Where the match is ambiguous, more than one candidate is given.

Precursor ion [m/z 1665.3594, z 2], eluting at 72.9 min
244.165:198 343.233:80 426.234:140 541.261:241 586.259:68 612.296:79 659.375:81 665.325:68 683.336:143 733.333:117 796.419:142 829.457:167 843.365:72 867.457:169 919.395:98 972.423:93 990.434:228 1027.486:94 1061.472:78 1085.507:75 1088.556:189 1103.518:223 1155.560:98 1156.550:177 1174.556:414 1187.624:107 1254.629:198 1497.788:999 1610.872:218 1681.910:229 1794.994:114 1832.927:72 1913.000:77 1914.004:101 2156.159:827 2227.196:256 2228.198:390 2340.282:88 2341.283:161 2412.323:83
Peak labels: 244.165 y2 +PK; 343.233 y3 +V; 829.457 y8; 1088.556 y10 +C(cam)V; 1187.624 y11 +V; 1497.788 y14 +PNV; 1610.872 y15 +L; 1681.910 y16 +A; 1794.994 y17 +L; 2156.159 y20 +PTY; 2227.196 y21 +A; 2340.282 y22 +L; 733.333 b7; 919.395 b9 +DA; 990.434 b10 +A; 1103.518 b11 +L; 1174.556 b12 +A; 1832.927 b18; 972.423 b10-H2O; 1085.507 b11-H2O; 1156.550 b12-H2O; 426.234 internal-PTGGI; 541.261 internal-PTGGID; 659.375 internal-PTYLAL; 2228.198 y21 M+1; 2341.283 y22 M+1
Proposed peptide: FC(cam)PTGGIDAALAPTYLALPNVVC(cam)VGGSWVVPK (probable)
Modifications: carbamidomethylation on C2 and carbamidomethylation on C23; Monoisotopic mass: 3328.6988 Da; Matched intensity: 80%; Bond coverage: 14 of 31; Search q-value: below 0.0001; Source protein: 2-dehydro-3-deoxy-phosphogluconate aldolase (eda, Q0K1X1); Location: 158-189; Organism: Cupriavidus necator

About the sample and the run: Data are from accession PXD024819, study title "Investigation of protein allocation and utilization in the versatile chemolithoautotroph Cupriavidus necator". In terms of species, the sample is from Cupriavidus necator H16. Recorded for this sample: strain: H16 (DSM 428); genome: GCA_000009285.2; material: whole cells; setting: chemostat steady state; medium: minimal medium, ammonium limitation (fructose carbon source); dilution rate: 0.20 per hour. Digestion: trypsin. Instrument = Q Exactive HF; fragmentation = HCD.